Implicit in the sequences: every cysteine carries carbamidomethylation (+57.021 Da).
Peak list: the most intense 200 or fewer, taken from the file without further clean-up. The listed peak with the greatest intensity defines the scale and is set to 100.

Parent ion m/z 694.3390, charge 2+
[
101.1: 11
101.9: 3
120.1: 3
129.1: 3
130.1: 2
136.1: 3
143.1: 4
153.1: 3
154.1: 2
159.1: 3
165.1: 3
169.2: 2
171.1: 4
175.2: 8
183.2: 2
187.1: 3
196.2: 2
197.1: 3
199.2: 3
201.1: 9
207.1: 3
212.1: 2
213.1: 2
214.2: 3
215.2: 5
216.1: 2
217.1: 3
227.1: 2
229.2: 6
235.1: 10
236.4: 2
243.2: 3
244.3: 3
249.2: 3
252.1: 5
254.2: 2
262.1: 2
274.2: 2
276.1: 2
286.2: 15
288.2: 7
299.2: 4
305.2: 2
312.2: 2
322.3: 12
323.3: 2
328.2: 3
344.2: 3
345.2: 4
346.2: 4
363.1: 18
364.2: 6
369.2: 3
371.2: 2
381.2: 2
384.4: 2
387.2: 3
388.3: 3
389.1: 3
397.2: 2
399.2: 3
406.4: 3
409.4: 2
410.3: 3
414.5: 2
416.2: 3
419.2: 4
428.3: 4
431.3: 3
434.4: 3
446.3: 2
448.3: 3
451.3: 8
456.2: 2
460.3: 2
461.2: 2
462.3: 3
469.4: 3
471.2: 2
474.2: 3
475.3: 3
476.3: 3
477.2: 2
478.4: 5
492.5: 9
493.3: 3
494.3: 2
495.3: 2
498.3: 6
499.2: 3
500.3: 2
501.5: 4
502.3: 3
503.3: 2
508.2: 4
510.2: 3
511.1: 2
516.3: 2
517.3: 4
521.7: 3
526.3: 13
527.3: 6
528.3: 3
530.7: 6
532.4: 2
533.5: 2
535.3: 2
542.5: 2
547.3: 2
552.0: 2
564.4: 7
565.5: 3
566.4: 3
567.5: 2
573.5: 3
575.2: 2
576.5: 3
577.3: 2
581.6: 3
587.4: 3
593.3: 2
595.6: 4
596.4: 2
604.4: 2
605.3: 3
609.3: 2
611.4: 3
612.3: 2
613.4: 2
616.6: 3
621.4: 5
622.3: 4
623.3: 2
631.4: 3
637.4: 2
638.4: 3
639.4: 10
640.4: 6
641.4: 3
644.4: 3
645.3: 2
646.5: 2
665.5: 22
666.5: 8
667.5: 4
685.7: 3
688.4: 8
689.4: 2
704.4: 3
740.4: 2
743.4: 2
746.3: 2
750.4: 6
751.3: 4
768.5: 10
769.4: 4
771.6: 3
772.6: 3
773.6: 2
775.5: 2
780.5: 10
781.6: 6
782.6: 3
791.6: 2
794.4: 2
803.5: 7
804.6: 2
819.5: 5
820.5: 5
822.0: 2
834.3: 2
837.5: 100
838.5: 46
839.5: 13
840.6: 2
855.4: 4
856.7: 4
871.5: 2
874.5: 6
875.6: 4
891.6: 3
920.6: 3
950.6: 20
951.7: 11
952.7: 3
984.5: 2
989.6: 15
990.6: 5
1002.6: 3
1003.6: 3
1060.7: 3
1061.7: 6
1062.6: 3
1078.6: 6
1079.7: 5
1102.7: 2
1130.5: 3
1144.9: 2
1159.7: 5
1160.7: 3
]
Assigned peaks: 175.2 y1, 201.1 a2, 229.2 b2, 286.2 b3, 288.2 y2, 381.2 b4-H2O, 399.2 b4, 532.4 y4, 631.4 y5, 688.4 y6, 689.4 y6 isotope, 874.5 y8, 875.6 y8 isotope, 989.6 y9, 990.6 y9 isotope
Shortlist: {"DLGLDADGVEDIR": 0.99}
Mods: none | Formula: C57H94N16O24 | Monoisotopic mass: 1386.6627 Da | Mass error: +0.5 ppm | Matched intensity: 10% | Source protein: Ubiquitin-like domain-containing protein (TGME49_278780, S8ESJ2) | Residues: 63-75 | Measured neutral mass: 1386.663 Da

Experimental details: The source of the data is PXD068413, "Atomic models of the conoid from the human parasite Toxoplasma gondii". The sample was sourced from Toxoplasma gondii. The protease here was trypsin. Source instrument: Orbitrap Eclipse. Expect fragment mass errors of up to 0.5 m/z.